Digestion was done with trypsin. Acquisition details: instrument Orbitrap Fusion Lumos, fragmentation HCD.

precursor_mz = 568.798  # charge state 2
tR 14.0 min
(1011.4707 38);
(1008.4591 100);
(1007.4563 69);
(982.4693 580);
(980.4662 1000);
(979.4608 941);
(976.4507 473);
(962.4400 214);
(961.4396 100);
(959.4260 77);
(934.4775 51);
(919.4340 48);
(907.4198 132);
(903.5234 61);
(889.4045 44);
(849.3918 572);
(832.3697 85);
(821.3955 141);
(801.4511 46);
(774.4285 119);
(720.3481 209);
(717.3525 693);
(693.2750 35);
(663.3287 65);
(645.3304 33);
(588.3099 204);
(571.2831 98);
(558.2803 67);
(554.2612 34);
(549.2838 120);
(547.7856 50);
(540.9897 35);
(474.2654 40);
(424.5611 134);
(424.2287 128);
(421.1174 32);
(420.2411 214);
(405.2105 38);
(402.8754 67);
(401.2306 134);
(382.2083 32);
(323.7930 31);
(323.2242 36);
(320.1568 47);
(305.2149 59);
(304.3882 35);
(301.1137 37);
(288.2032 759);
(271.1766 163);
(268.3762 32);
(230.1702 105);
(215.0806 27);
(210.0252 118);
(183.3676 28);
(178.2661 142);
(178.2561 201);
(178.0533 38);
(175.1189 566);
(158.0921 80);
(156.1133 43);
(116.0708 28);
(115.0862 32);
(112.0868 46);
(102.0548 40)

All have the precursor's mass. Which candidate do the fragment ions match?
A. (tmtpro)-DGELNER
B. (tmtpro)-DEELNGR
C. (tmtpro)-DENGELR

Final answer: C, (tmtpro)-DENGELR. Per candidate, the matched b and y ions number 3 for A, 5 for B and 10 for C.

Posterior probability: 0.99
Fragment ions: 288.2032 [y2], 717.3525 [y6], 849.3918 [b5], 175.1189 [y1], 420.2411 [b1], 720.3481 [b4], 588.3099 [y5], 271.1766 [y2-17], 821.3955 [a5], 549.2838 [b2], 571.2831 [y5-17], 832.3697 [b5-17], 158.0921 [y1-17], 663.3287 [b3], 305.2149 [whole tag], 112.0868 [R-17 immonium], 102.0548 [E immonium], 474.2654 [y4], 301.1137 [internal-ENG]